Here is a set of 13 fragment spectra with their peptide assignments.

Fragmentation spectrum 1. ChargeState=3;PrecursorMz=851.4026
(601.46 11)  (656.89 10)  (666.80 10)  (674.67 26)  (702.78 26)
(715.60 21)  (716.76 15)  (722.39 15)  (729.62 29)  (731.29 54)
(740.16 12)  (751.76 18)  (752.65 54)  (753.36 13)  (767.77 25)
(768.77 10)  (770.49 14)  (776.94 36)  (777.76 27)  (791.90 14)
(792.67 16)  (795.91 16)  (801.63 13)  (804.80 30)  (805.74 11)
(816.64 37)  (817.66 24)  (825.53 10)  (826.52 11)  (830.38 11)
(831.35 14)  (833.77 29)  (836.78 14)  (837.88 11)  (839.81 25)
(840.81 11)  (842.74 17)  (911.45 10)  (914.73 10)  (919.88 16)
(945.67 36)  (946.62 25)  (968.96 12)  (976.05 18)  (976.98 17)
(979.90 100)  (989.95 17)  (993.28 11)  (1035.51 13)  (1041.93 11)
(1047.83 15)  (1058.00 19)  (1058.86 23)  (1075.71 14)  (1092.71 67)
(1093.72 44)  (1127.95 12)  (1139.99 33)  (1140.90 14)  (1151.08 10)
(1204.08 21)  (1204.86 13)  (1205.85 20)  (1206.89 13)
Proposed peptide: SKGFENEVEGAQALFETNYYGAK
Confidence in the match: 99%
Ions assigned: 1092.71 = y9 | 731.29 = b14++ | 1093.72 = y9 M+1 | 816.64 = y7 | 945.67 = y8 | 1139.99 = b20++ | 804.80 = b15++ | 674.67 = b13++ | 946.62 = y8 M+1 | 817.66 = y7 M+1 | 715.60 = y6 | 1205.85 = y10 | 919.88 = b17++ | 1075.71 = y9-NH3 | 1206.89 = y10 M+1 | 601.46 = y5

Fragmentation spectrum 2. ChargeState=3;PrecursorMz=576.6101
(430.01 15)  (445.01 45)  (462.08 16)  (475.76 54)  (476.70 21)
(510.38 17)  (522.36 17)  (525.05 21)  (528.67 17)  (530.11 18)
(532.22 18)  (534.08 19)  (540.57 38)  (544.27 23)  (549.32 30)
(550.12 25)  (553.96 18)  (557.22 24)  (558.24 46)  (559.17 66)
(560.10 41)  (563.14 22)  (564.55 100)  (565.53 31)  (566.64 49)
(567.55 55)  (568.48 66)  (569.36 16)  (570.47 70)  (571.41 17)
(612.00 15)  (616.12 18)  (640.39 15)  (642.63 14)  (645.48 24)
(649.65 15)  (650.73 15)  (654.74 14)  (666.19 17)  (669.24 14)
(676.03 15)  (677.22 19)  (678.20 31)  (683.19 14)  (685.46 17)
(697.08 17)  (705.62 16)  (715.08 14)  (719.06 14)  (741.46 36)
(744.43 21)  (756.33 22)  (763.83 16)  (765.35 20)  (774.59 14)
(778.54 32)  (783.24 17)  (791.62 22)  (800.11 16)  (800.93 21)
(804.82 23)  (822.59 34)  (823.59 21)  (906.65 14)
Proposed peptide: AIDRNDHQEAMAGATK
Confidence in the match: 95%
Ions assigned: 570.47 = b5 | 475.76 = b8++ | 540.57 = b9++ | 822.59 = b7 | 778.54 = y8 | 791.62 = b15++ | 823.59 = b7 M+1 | 677.22 = b12++ | 685.46 = b6 | 571.41 = b5 M+1 | 705.62 = b13++ | 649.65 = y7 | 906.65 = y9 | 715.08 = y13++

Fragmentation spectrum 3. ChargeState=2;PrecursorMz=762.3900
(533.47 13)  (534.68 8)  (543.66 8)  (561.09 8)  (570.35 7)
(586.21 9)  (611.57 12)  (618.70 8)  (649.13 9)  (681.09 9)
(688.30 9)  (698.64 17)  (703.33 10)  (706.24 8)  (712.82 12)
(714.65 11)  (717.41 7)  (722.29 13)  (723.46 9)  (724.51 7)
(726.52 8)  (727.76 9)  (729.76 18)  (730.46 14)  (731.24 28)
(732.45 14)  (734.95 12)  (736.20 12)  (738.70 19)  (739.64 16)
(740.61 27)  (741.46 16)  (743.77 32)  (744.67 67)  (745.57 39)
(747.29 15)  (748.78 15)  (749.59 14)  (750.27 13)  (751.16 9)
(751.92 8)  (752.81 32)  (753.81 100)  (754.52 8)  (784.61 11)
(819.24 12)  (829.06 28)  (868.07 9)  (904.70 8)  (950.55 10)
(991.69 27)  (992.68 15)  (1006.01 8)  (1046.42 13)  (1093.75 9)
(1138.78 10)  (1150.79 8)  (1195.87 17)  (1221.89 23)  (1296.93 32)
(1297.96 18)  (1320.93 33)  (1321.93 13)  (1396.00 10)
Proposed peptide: KVTGFSNSEEAAVGK
Confidence in the match: 99%
Ions assigned: 753.81 = precursor-H2O++ | 1320.93 = b13 | 1296.93 = y13 | 991.69 = y10 | 1221.89 = b12 | 1297.96 = y13 M+1 | 698.64 = y14++ | 1195.87 = y12 | 992.68 = y10 M+1 | 1321.93 = b13 M+1 | 533.47 = b5 | 1396.00 = y14 | 1138.78 = y11 | 950.55 = b9 | 649.13 = y13++ | 1150.79 = b11 | 904.70 = y9

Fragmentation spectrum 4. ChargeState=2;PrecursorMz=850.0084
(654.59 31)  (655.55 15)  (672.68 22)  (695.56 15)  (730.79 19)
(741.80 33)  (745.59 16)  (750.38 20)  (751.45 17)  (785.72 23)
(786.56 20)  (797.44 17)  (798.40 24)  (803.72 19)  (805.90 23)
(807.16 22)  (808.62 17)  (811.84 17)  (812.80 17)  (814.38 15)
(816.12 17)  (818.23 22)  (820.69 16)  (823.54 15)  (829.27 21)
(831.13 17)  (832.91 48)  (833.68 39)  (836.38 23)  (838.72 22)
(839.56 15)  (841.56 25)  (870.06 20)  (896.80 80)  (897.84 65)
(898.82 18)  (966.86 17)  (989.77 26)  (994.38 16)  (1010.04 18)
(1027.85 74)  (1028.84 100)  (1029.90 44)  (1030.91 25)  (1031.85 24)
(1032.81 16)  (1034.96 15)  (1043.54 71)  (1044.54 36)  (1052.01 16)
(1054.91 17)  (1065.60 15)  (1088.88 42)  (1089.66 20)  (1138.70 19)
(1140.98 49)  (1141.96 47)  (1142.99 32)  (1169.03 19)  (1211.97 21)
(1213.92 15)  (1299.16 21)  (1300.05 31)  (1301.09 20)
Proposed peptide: ISTVSAIMPVLELVVK
Confidence in the match: 90%
Ions assigned: 896.80 = y8 | 1027.85 = y9 | 1140.98 = y10 | 654.59 = b7-H2O | 672.68 = b7 | 1211.97 = y11 | 803.72 = b8 | 655.55 = b7-H2O M+1

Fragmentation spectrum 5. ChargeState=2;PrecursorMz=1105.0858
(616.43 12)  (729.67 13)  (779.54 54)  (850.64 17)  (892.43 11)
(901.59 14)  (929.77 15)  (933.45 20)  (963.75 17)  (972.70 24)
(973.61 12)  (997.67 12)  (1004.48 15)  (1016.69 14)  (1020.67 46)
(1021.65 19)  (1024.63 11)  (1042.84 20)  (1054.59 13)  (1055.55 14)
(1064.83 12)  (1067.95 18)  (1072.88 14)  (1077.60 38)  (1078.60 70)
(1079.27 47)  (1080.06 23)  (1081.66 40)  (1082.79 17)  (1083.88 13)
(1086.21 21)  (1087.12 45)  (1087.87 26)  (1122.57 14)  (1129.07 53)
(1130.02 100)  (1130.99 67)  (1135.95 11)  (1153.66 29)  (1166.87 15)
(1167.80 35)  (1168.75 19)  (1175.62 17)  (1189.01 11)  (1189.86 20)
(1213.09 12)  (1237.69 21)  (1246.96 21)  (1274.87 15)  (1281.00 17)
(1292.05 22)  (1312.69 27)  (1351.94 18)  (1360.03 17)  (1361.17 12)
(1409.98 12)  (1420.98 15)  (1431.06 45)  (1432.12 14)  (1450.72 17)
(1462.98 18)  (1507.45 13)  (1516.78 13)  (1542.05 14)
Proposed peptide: ALEAAAFALAIFGLAGELGM[+15.9949]EK
Confidence in the match: 90%
Ions assigned: 779.54 = y7 | 1020.67 = y10 | 1431.06 = b15 | 1167.80 = y11 | 1246.96 = b13 | 1189.86 = b12 | 1042.84 = b11 | 1168.75 = y11 M+1 | 1021.65 = y10 M+1 | 1351.94 = y13 | 1360.03 = b14 | 1281.00 = y12 | 850.64 = y8 | 963.75 = y9 | 929.77 = b10 | 1432.12 = b15 M+1 | 1361.17 = b14 M+1

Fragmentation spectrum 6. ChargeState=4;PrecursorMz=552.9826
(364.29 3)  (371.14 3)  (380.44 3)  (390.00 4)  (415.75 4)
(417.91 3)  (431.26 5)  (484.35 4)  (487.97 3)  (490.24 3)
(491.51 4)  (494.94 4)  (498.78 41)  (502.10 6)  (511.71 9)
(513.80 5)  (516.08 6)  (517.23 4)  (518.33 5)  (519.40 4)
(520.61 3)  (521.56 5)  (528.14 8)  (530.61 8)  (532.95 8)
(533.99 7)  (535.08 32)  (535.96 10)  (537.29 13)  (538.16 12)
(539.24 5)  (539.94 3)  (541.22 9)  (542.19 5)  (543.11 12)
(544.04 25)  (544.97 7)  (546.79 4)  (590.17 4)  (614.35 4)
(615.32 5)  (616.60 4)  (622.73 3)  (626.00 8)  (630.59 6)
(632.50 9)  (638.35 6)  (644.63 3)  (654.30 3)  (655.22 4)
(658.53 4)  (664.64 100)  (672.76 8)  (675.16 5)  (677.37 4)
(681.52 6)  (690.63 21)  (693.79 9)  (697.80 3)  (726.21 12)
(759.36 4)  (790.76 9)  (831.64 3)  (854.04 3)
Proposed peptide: MSPGEQEAESPHSQEEGDHK
Confidence in the match: 90%
Ions assigned: 664.64 = y18+++ | 690.63 = y12++ | 726.21 = y13++ | 790.76 = y14++ | 502.10 = b5 | 759.36 = b7

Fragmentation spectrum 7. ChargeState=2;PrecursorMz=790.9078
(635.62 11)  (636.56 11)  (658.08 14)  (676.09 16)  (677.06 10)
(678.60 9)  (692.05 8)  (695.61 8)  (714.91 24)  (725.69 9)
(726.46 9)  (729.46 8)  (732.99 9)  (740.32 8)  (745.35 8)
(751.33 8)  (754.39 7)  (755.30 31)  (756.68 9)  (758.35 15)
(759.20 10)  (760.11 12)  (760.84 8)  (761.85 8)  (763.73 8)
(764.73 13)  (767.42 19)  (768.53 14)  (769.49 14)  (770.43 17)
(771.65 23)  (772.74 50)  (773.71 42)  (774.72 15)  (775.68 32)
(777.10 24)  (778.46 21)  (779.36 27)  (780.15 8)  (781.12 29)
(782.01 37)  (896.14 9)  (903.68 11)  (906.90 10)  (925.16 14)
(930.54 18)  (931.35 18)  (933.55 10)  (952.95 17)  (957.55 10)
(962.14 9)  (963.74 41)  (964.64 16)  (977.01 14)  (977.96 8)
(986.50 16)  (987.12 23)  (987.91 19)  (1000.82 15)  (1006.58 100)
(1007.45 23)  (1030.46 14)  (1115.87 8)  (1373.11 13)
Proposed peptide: AHGAEVIIADVQDSR
Confidence in the match: 90%
Ions assigned: 782.01 = precursor-H2O++ | 755.30 = y14++

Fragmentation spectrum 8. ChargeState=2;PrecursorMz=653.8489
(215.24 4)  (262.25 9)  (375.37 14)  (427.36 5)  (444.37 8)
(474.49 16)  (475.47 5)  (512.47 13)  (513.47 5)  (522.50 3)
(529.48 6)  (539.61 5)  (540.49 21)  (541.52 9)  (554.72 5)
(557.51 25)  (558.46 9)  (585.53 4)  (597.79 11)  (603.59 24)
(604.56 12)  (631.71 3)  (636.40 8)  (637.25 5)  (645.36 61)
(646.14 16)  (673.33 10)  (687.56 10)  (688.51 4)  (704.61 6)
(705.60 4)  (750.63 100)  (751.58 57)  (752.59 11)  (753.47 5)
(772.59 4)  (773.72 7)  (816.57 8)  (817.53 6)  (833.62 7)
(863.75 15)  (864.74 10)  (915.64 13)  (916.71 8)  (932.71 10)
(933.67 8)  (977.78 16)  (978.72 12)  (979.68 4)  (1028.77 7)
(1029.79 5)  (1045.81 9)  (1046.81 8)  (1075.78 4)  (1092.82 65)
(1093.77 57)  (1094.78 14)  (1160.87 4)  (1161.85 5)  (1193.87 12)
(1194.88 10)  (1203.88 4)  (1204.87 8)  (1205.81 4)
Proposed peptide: LTDNLFEVIDK
Confidence in the match: 99%
Ions assigned: 750.63 = y6 | 1092.82 = y9 | 751.58 = y6 M+1 | 557.51 = b5 | 603.59 = y5 | 540.49 = b5-NH3 | 474.49 = y4 | 977.78 = y8 | 863.75 = y7 | 375.37 = y3 | 915.64 = b8-NH3 | 604.56 = y5 M+1 | 1193.87 = y10 | 978.72 = y8 M+1 | 597.79 = y10++ | 864.74 = y7 M+1 | 1194.88 = y10 M+1 | 932.71 = b8 | 687.56 = b6-NH3 | 1045.81 = b9 | 558.46 = b5 M+1 | 262.25 = y2 | 541.52 = b5-NH3 M+1 | 444.37 = b4 | 816.57 = b7-NH3 | 916.71 = b8-NH3 M+1 | 833.62 = b7 | 1028.77 = b9-NH3 | 529.48 = a5 | 704.61 = b6 | 539.61 = b5-H2O | 475.47 = y4 M+1 | 427.36 = b4-NH3 | 1029.79 = b9-NH3 M+1 | 688.51 = b6-NH3 M+1 | 1160.87 = b10 | 215.24 = b2 | 1075.78 = y9-NH3 | 585.53 = y5-H2O

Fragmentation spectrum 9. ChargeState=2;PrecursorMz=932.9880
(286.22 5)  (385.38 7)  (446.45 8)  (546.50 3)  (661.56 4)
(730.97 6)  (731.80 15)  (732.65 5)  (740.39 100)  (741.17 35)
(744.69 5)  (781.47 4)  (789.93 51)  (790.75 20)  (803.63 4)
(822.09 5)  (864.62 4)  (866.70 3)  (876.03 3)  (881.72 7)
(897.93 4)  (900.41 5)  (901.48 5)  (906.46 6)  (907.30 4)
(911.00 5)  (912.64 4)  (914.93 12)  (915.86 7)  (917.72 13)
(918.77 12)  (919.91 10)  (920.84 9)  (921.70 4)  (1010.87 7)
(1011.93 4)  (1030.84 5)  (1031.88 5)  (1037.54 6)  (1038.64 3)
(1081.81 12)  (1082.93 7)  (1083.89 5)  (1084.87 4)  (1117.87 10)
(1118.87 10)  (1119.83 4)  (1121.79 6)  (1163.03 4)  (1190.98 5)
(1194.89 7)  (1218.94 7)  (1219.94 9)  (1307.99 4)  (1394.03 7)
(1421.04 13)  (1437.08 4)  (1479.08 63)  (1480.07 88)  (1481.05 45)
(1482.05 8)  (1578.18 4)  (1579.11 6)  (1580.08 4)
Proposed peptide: DTLVELLAEHTGNPVEK
Confidence in the match: 90%
Ions assigned: 1081.81 = y10 | 1010.87 = y9 | 1394.03 = b13 | 881.72 = y8 | 1082.93 = y10 M+1 | 1121.79 = b10 | 744.69 = y7 | 1011.93 = y9 M+1 | 1307.99 = y12 | 1437.08 = y13 | 864.62 = y8-NH3

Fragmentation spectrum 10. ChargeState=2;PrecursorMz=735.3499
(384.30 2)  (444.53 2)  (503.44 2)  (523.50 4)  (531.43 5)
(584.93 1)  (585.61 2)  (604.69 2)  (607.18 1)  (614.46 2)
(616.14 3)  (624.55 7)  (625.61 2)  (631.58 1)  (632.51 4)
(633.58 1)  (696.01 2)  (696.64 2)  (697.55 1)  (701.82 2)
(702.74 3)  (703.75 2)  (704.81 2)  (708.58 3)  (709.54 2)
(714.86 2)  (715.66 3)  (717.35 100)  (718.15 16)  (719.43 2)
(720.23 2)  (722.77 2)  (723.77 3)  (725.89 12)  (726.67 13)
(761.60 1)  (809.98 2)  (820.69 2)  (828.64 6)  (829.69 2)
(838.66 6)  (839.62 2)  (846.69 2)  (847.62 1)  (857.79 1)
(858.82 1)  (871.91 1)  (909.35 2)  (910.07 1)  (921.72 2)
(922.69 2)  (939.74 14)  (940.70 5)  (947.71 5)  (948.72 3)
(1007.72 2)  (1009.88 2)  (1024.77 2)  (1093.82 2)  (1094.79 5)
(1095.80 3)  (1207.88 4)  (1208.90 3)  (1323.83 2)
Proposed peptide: [-17.0265]-QQSGFTTLTGDGFK
Confidence in the match: 99%
Ions assigned: 939.74 = y9 | 726.67 = precursor-H2O++ | 624.55 = y6 | 838.66 = y8 | 828.64 = b8-H2O | 531.43 = b5 | 940.70 = y9 M+1 | 947.71 = b9 | 523.50 = y5 | 632.51 = b6 | 715.66 = b7-H2O | 616.14 = y12++ | 948.72 = b9 M+1 | 846.69 = b8 | 839.62 = y8 M+1 | 503.44 = a5 | 384.30 = b4 | 625.61 = y6 M+1 | 633.58 = b6 M+1 | 847.62 = b8 M+1

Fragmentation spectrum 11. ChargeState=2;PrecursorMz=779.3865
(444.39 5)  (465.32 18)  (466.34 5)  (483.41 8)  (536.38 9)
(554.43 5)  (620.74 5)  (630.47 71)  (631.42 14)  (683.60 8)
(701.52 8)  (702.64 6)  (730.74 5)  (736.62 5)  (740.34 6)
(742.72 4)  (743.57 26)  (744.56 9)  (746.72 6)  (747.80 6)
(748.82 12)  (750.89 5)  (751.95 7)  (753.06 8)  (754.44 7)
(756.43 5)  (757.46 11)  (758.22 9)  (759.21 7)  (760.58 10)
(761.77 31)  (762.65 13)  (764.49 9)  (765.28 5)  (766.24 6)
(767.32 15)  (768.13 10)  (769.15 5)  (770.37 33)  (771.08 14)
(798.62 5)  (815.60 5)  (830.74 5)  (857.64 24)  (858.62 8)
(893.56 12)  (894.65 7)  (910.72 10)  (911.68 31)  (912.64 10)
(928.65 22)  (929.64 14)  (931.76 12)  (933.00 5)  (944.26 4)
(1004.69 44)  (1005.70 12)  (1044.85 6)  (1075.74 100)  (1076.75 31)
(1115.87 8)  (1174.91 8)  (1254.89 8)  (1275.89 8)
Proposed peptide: GPQTVAFNLPNDER
Confidence in the match: 99%
Ions assigned: 1075.74 = y9 | 630.47 = y5 | 1004.69 = y8 | 770.37 = precursor-H2O++ | 1076.75 = y9 M+1 | 911.68 = b9-NH3 | 743.57 = y6 | 857.64 = y7 | 928.65 = b9 | 465.32 = b5-H2O | 929.64 = b9 M+1 | 631.42 = y5 M+1 | 1005.70 = y8 M+1 | 910.72 = b9-H2O | 912.64 = b9-NH3 M+1 | 536.38 = b6-H2O | 744.56 = y6 M+1 | 701.52 = b7 | 1174.91 = y10 | 683.60 = b7-H2O | 1275.89 = y11 | 1254.89 = b12 | 858.62 = y7 M+1 | 483.41 = b5 | 798.62 = b8-NH3 | 554.43 = b6 | 815.60 = b8

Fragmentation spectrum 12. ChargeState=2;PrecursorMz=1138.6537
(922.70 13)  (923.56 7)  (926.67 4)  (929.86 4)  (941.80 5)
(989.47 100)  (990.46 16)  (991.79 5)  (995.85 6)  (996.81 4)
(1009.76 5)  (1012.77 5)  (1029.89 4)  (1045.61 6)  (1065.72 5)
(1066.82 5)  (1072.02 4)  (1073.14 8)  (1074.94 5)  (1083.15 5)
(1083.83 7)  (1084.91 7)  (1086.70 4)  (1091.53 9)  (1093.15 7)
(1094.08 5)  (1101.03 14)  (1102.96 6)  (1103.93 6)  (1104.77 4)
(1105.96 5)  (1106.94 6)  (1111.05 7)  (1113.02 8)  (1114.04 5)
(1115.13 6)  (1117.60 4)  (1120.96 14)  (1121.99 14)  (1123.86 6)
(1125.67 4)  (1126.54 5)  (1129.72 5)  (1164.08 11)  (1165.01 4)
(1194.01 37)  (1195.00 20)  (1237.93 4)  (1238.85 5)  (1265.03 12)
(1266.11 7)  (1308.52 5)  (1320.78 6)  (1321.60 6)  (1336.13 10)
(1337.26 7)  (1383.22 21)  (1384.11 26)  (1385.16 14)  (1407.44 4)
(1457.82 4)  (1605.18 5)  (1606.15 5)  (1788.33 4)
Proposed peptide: VLITNDDGIAAPGLGALVQALVR
Confidence in the match: 90%
Ions assigned: 1194.01 = y12 | 1195.00 = y12 M+1 | 1265.03 = y13 | 1336.13 = y14 | 1337.26 = y14 M+1 | 1083.83 = b11 | 1266.11 = y13 M+1 | 995.85 = b10-NH3 | 1066.82 = b11-NH3 | 1065.72 = b11-H2O | 1012.77 = b10 | 941.80 = b9 | 926.67 = y9 | 996.81 = b10-NH3 M+1 | 1237.93 = b13

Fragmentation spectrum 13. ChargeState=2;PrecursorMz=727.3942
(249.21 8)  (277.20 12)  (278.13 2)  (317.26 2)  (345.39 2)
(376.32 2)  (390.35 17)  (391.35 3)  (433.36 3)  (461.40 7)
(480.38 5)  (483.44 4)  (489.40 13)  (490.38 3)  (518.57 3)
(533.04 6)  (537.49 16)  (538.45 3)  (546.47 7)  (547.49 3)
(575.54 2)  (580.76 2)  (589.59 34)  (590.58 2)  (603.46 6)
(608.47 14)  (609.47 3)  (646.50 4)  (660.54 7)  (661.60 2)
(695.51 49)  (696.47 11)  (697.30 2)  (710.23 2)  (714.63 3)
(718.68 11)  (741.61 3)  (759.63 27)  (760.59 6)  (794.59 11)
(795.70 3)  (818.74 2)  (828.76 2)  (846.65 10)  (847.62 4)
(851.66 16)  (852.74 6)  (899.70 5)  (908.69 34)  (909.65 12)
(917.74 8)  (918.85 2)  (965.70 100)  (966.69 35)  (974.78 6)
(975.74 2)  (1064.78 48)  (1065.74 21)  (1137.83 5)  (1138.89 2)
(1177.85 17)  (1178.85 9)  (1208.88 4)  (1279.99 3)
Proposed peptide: YIIVGGGVSAGYAAR
Confidence in the match: 99%
Ions assigned: 965.70 = y11 | 695.51 = y7 | 1064.78 = y12 | 966.69 = y11 M+1 | 908.69 = y10 | 589.59 = y13++ | 759.63 = b8 | 1065.74 = y12 M+1 | 390.35 = b3 | 1177.85 = y13 | 537.49 = y5 | 851.66 = y9 | 608.47 = y6 | 489.40 = b4 | 909.65 = y10 M+1 | 277.20 = b2 | 696.47 = y7 M+1 | 718.68 = precursor-H2O++ | 794.59 = y8 | 846.65 = b9 | 1178.85 = y13 M+1 | 917.74 = b10 | 546.47 = b5 | 461.40 = a4 | 660.54 = b7 | 533.04 = y12++ | 974.78 = b11 | 603.46 = b6 | 852.74 = y9 M+1 | 760.59 = b8 M+1 | 480.38 = y4 | 1137.83 = b12 | 899.70 = b10-H2O | 483.44 = y11++ | 1208.88 = b13 | 847.62 = b9 M+1 | 538.45 = y5 M+1 | 490.38 = b4 M+1 | 518.57 = a5 | 547.49 = b5 M+1 | 609.47 = y6 M+1 | 741.61 = b8-H2O | 391.35 = b3 M+1 | 1279.99 = b14 | 795.70 = y8 M+1 | 317.26 = y3 | 828.76 = b9-H2O | 918.85 = b10 M+1 | 1138.89 = b12 M+1 | 661.60 = b7 M+1 | 575.54 = a6 | 975.74 = b11 M+1

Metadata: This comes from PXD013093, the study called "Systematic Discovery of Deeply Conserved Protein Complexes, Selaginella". Sample origin: Selaginella moellendorffii. Enzymatic digestion was performed using trypsin. The instrument in this experiment was Orbitrap Fusion Lumos. Fragment masses are of low resolution, good to about 0.5 m/z.